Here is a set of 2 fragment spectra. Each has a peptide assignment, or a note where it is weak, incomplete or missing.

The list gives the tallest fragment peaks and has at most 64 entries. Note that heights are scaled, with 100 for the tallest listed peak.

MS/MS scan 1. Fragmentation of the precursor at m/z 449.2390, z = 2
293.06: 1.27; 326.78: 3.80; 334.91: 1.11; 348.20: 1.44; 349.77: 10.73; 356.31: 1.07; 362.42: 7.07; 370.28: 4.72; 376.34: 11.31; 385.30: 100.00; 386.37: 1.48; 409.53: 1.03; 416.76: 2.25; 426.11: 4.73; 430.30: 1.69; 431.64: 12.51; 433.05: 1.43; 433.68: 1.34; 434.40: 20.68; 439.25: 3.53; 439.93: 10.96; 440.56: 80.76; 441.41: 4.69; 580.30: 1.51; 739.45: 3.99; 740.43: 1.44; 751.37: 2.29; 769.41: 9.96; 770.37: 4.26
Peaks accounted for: none
Candidate sequences: no confident match

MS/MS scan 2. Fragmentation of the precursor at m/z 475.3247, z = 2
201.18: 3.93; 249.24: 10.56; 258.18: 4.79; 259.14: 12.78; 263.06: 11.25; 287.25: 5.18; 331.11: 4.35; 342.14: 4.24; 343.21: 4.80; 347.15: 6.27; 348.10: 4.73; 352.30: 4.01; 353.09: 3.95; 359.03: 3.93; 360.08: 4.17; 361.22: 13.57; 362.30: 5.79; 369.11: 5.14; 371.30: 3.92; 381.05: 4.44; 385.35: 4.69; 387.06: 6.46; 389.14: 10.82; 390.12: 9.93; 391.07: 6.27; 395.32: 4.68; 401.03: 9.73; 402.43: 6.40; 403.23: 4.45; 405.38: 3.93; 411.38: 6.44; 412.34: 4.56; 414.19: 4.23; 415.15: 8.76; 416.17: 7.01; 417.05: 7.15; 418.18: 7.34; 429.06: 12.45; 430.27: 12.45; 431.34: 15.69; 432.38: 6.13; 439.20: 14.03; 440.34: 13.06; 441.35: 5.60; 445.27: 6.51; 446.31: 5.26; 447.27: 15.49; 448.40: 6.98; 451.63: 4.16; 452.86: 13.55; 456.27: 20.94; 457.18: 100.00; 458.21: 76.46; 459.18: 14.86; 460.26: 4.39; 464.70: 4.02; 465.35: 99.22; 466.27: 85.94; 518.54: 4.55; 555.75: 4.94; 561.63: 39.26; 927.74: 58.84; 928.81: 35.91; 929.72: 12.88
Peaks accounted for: none
Candidate sequences: no reliable match

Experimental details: Sample from Mus musculus. Protein digestion was performed with trypsin. Tandem mass spectra were obtained on LTQ Orbitrap. Fragment m/z values are accurate only to about 0.5.